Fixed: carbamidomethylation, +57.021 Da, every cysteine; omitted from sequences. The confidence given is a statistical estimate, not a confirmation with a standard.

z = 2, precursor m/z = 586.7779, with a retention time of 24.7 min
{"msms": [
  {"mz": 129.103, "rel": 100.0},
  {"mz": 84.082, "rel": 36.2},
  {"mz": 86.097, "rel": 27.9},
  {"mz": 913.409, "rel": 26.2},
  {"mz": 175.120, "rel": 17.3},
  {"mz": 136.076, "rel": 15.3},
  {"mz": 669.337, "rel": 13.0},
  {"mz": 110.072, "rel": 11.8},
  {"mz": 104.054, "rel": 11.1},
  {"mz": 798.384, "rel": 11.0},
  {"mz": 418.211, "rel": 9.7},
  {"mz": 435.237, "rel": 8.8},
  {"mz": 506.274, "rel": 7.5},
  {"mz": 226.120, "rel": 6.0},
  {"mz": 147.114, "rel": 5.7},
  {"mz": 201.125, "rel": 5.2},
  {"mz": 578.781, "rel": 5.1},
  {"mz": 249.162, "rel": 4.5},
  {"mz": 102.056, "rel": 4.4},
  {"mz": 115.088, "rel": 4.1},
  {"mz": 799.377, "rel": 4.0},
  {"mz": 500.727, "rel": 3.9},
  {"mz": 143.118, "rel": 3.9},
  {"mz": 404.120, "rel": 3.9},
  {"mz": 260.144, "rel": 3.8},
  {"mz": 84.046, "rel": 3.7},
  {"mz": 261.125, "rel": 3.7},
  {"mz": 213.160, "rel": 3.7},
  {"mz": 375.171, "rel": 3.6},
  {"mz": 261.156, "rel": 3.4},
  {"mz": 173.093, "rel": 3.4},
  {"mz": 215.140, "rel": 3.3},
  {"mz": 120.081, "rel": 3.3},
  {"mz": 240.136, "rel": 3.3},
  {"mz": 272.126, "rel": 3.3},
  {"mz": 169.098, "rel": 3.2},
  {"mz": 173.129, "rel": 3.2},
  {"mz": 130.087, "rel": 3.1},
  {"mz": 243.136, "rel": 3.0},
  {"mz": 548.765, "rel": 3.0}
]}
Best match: MKDEYAPYR
Estimated confidence: 0.98
Molecular formula: C52H77N13O16S
Mass error: +6.9 ppm
Share of listed intensity explained: 43%
Backbone bonds with an ion: 6 of 8
Protein: Similar to DnaK suppressor protein (dksA, Q1Q506)
Protein positions: 17-25
Species: Kuenenia stuttgartiensis
Measured neutral mass: 1171.541 Da
Specificity: one end was not made by the enzyme
Ions assigned:
* 84.046 = Imm-E-H2O
* 84.082 = Imm-K-NH3
* 102.056 = Imm-E
* 104.054 = Imm-M
* 136.076 = Imm-Y
* 175.120 = y1+
* 260.144 = b2+
* 375.171 = b3+
* 418.211 = y3-NH3+
* 435.237 = y3+
* 506.274 = y4+
* 669.337 = y5+
* 798.384 = y6+
* 913.409 = y7+

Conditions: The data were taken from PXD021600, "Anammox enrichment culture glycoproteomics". Organisms in this study: Candidatus Kuenenia stuttgartensis and Candidatus Brocadia sapporoensis. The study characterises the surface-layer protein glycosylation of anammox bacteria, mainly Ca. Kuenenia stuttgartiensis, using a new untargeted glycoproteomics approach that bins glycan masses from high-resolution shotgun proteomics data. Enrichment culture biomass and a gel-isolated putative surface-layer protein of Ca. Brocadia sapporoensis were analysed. Recorded for this sample: material: enrichment culture biomass. Peptides were generated by digestion with trypsin. Mass spectrometer: Q Exactive. Fragmentation method: HCD.